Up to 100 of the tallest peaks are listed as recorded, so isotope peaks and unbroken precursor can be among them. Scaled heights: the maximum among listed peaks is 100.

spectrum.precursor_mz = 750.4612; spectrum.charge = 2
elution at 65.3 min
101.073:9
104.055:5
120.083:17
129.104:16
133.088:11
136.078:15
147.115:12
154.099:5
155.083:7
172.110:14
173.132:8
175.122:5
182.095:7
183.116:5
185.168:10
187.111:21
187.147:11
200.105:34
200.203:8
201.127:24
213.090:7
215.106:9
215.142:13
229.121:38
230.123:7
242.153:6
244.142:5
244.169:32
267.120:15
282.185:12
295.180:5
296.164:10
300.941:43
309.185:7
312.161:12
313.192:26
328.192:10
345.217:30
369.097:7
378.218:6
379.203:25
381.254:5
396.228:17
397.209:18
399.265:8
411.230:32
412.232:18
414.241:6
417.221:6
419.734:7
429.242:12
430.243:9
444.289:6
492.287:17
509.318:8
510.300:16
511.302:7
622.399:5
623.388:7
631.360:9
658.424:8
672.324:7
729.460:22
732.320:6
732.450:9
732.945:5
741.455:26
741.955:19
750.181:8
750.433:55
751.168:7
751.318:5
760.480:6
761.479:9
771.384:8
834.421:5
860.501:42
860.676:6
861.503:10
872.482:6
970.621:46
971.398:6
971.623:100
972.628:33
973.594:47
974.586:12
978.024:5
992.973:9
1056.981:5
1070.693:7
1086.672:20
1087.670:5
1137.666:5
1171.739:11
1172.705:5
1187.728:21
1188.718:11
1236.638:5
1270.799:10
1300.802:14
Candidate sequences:
1) QALTLLMATLVTPK, 99%
Modifications: none
Error: +19.0 ppm
Explained intensity: 38%
Cleavages seen: 11 of 13
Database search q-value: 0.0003
From protein: ABC transporter ATP-binding protein (RAK27_06770, A0AAW9JPH3)
Protein positions: 158-171
Protein's organism: Carnobacterium maltaromaticum
Measured neutral mass: 1498.908 Da
Order not fixed by the main ion series: Q1-A2, T9-L10
Peak assignments:
a1 101.073
imm. M 104.055
y1-H2O 129.104
y1 147.115
a2 172.110
b2-H2O 182.095
b2 200.105
y2 244.169
b3-H2O 295.180
b3-NH3 296.164
b3 313.192
y3-NH3 328.192
y3 345.217
b4-H2O 396.228
b4-NH3 397.209
internal-ALTL 399.265
b4 414.241
internal-LMAT 417.221
y4 444.289
b5-H2O 509.318
b5-NH3 510.300
b5-NH3 13C 511.302
b6-H2O 622.399
b6-NH3 623.388
y6 658.424
y7 729.460
parent-H2O²⁺ 741.455
parent-H2O²⁺ 13C 741.955
y8 860.501
y8 13C 861.503
y9 973.594
y10 1086.672
y10 13C 1087.670
y11 1187.728
y12 1300.802

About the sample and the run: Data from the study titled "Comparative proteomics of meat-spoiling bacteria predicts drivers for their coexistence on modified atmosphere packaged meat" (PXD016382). Sample conditions: material: bacterial cells; medium: meat simulation medium; time: exponential growth phase. Peptides were generated by digestion with trypsin. The instrument in this experiment was Q Exactive HF-X; ions were fragmented by HCD.